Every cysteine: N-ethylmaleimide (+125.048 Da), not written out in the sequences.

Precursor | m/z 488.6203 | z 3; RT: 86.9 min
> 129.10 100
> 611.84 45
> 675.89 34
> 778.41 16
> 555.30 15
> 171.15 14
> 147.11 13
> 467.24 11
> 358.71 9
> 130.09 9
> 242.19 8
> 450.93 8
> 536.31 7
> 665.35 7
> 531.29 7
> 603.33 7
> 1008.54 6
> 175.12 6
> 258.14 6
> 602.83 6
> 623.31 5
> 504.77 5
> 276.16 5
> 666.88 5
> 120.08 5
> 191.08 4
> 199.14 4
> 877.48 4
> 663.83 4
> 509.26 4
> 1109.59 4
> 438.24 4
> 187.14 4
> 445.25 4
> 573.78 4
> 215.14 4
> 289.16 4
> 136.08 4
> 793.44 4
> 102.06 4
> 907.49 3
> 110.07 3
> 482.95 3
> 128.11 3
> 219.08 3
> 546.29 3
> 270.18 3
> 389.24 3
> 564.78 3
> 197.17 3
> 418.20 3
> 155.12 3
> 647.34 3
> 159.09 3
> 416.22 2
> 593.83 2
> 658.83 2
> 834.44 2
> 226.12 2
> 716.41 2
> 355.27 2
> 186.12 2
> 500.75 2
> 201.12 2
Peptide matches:
- IKLTTNKEFLEK: near certain, 99%
Modifications: none
Elemental formula: C67H114N16O20
Monoisotopic mass: 1462.8395 Da
Mass error: -0.3 ppm
Explained intensity: 68%
Bonds covered: 11 of 11
Precursor neutral mass: 1462.839 Da
Peak assignments: 147.11 [y1]; 276.16 [y2]; 389.24 [y3]; 536.31 [y4]; 665.35 [y5]; 793.44 [y6]; 907.49 [y7]; 1008.54 [y8]; 504.77 [y8^2]; 1109.59 [y9]; 555.30 [y9^2]; 611.84 [y10^2]; 675.89 [y11^2]; 450.93 [y11^3]; 242.19 [b2]; 355.27 [b3]; 129.10 [y1-18]; 130.09 [y1-17]; 258.14 [y2-18]; 647.34 [y5-18]; 546.29 [y9-18^2]; 602.83 [y10-18^2]; 603.33 [y10-17^2]; 666.88 [y11-18^2]; 270.18 [b5-18^2]; 482.95 [p-17^3]; 187.14 [int LT-28]; 215.14 [int LT]; 102.06 [immonium E]; 120.08 [immonium F]

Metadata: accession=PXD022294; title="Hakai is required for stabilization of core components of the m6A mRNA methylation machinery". This sample is of Drosophila melanogaster origin. The study asks how the E3 ubiquitin ligase Hakai contributes to the m6A mRNA methyltransferase complex in Drosophila S2R+ cells. Proteome analyses compared Hakai-depleted cells with lacZ dsRNA control cells using SILAC forward and reverse label swaps, and label-free proteomes were acquired for control knockdowns. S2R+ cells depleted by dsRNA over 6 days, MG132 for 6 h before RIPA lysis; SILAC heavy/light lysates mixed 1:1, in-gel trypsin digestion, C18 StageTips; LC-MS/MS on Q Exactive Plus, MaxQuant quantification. Conditions of this sample: strain: S2R+; material: cells; genotype: control knockdown (lacZ dsRNA). Protease: trypsin. The spectra come from Q Exactive Plus, and fragmentation was by HCD.